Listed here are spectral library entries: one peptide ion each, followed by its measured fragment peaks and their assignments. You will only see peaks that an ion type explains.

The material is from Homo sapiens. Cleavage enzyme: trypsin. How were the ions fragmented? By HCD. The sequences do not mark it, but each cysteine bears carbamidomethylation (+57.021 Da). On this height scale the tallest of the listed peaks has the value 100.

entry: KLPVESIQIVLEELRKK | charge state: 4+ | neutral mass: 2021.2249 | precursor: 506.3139
129.102 28 <y1-H2O>
147.113 13 <y1>
169.134 13 <int(PV-CO)>
173.128 19 <int(SI-CO)>
185.165 33 <int(IV-CO)>
197.129 30 <int(PV)>
201.123 4 <int(SI)>
213.160 22 <int(IV)>
214.155 26 <int(IQ-CO)>
242.150 17 <int(IQ)>
242.186 10 <b2>
243.135 5 <int(LE)>
318.690 4 <b6-H2O++>
326.171 32 <int(PVE)>
392.738 5 <y6-H2O++>
401.741 14 <y6++>
413.203 22 <int(PVES)>
421.281 12 <b4-NH3>
438.308 27 <b4>
449.281 4 <y7-H2O++>
458.285 53 <y7++>
499.311 4 <y8-NH3++>
526.286 11 <int(PVESI)>
544.391 16 <y4>
555.347 12 <y9-H2O++>
564.361 100 <y9++>
567.350 13 <b5>
619.388 45 <y10-H2O++>
619.878 96 <y10-NH3++>
626.388 11 <a6>
628.390 91 <y10++>
636.372 47 <b6-H2O>
654.382 75 <b6>
673.435 36 <y5>
684.934 10 <y11++>
728.450 26 <y12++>
739.473 4 <a7>
767.461 24 <b7>
784.468 14 <y6-H2O>
787.468 4 <b14-H2O++>
792.960 5 <y13++>
802.476 47 <y6>
895.516 20 <b8>
915.565 59 <y7>
1014.632 40 <y8>
END
Estimated confidence: very strong, 99%